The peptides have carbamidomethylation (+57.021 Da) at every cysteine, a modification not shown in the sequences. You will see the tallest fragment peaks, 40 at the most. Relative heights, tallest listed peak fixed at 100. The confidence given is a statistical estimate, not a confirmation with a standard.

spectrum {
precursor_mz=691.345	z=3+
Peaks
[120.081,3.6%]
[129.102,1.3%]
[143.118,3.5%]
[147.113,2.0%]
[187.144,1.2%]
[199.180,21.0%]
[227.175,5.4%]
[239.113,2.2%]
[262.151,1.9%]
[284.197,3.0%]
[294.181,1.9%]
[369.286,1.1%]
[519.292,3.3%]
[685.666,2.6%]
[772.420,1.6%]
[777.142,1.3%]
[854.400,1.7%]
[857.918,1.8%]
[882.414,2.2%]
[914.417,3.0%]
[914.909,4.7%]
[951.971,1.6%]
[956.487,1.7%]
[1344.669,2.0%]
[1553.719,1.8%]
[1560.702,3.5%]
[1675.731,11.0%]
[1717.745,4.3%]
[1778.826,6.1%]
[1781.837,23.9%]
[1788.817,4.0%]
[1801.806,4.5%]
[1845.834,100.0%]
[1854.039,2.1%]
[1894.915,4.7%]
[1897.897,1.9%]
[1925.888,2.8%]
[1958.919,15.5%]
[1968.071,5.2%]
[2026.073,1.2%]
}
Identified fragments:
  120.081 immonium F
  129.102 y1-H2O
  147.113 y1
  199.180 a2
  227.175 b2
  284.197 b3
  294.181 y2
  519.292 y5
  685.666 precursor-NH3(3+)
  914.417 y18-H2O(2+)
  914.909 y18-NH3(2+)
  1553.719 b15
  1675.731 y16
  1778.826 b18
  1781.837 y18-CH4SO
  1788.817 y17
  1845.834 y18
  1894.915 y19-CH4SO
  1897.897 a19
  1925.888 b19
  1958.919 y19
Match: IIGLDQVAGM[Oxidation]SETALPGAFK plus a potassium ion in place of a proton (+37.956 Da), site not determined
Est. probability: 0.40

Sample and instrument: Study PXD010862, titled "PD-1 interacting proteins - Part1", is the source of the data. Origin (species): Mus musculus. The sample: material: CD4+ effector T cells; extract: Strep-Tactin affinity purification of PD-1 complexes. Proteolysis was carried out with trypsin. What were the spectra measured on? Orbitrap Fusion Lumos. Note that fragments of known charge are reported as if singly charged.